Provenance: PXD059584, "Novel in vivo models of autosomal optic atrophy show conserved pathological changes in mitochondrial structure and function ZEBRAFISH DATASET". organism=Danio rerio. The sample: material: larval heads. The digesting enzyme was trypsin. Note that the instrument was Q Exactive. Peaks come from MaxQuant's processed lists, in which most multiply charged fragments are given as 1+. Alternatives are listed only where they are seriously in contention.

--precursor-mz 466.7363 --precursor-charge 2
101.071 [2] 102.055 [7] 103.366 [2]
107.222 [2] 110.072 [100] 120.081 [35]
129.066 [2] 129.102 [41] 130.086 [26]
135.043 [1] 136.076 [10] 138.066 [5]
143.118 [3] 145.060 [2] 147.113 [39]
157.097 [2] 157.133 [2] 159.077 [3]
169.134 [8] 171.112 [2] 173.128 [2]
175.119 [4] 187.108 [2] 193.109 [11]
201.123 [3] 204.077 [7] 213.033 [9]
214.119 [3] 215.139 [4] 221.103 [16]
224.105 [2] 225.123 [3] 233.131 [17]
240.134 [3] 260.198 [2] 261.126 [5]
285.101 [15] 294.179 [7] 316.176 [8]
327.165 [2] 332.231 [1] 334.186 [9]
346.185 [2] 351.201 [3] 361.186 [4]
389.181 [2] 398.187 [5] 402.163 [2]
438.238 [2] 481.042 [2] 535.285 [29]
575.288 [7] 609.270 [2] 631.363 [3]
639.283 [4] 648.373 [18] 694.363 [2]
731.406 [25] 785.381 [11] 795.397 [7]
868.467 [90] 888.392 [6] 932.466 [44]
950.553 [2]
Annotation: 147.113 (y1) | 294.179 (y2) | 351.201 (y3) | 438.238 (y4) | 535.285 (y5) | 648.373 (y6) | 795.397 (y7) | 285.101 (b2) | 398.187 (b3) | 639.283 (b6) | 129.102 (y1-H2O) | 130.086 (y1-NH3) | 316.176 (y6-NH3^2+) | 731.406 (y7-CH4SO) | 221.103 (b2-CH4SO) | 334.186 (b3-CH4SO) | 575.288 (b6-CH4SO) | 932.466 (parent) | 145.060 (int SG) | 233.131 (int M[+15.9949]L-CO) | 261.126 (int M[+15.9949]L) | 389.181 (int PSGF) | 110.072 (H immonium) | 120.081 (F immonium)
Candidate: HM[+15.9949]LPSGFK
Conf.: 0.99
Bonds covered: 7 of 7
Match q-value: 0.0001
Protein: 60S ribosomal protein L32 (rpl32, Q24JV1)
Protein's organism: Danio rerio
Residues whose order the peaks leave open: none